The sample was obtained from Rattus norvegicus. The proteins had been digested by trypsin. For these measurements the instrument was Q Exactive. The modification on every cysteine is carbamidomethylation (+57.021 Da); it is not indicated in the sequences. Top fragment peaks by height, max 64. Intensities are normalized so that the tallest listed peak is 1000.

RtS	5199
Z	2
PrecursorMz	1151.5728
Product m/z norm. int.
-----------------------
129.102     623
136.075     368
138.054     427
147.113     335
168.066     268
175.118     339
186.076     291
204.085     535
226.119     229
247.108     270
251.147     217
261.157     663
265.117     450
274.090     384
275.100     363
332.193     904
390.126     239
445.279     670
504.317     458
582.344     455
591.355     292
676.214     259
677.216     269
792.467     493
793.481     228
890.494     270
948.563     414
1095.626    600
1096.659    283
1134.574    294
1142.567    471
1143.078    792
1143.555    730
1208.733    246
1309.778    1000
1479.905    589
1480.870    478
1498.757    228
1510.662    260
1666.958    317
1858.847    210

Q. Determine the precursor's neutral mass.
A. 2301.131 Da, where the mass equals 2 times (m/z − 1.00728).

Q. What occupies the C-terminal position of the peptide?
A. Lysine, i.e. K.

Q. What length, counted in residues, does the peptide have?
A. 20 residues.

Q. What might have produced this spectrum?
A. EYDDNGEGITIFRPLHLANK (prob. 0.99)

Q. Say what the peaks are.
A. 129.102 is y1-H2O, 136.075 is immonium Y, 147.113 is y1, 261.157 is y2, 265.117 is a2, 275.100 is b2-H2O, 332.193 is y3, 390.126 is b3-H2O, 445.279 is y4, 582.344 is y5, 676.214 is b6-H2O, 677.216 is b6-NH3, 792.467 is y7, 890.494 is y16 2+, 948.563 is y8, 1095.626 is y9, 1142.567 is prec-H2O 2+, 1143.078 is prec-NH3 2+, 1208.733 is y10, 1309.778 is y11, 1479.905 is y13, 1510.662 is b13

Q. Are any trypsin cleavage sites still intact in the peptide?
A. The peptide contains none.

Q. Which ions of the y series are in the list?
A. y1, y2, y3, y4, y5, y7, y8, y9, y10, y11, y13 and y16.

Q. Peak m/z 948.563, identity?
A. The ion observed at m/z 948.563 is y8. It represents the last 8 residues (RPLHLANK), charge 1+.

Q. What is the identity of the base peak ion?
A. m/z 1309.778 is due to y11, that is, the last 11 residues (TIFRPLHLANK), charge 1+.